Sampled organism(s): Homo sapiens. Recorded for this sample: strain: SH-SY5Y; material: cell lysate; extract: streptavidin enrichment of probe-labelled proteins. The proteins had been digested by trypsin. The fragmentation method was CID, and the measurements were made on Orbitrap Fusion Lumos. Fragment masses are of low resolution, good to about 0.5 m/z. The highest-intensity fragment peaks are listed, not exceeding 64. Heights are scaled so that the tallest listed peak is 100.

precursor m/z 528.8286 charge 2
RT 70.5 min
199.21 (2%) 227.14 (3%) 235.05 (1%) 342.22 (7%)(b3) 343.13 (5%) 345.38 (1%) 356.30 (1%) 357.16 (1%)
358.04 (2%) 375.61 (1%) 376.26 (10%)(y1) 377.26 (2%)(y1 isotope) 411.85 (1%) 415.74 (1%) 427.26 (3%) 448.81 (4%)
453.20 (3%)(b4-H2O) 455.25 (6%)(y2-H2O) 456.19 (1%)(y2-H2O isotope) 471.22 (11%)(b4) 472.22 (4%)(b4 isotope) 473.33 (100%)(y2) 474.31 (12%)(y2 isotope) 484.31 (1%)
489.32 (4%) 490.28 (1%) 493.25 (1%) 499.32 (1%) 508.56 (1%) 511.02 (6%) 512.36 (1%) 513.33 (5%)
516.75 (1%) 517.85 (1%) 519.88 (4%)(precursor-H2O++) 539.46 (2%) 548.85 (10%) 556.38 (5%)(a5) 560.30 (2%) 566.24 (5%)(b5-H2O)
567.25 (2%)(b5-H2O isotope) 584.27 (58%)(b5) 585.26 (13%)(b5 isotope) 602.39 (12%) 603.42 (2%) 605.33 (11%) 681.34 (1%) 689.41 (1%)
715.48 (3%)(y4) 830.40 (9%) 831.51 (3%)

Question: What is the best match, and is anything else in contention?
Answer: IEVEIPK(tmt)
Chance of being right: 0.95

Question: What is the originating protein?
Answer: RNA polymerase-associated protein LEO1 (LEO1, Q8WVC0), residues 358 to 364.

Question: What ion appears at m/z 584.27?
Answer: m/z 584.27 = b5; the first 5 residues (IEVEI), charge 1+.

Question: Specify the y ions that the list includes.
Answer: y1, y2 and y4.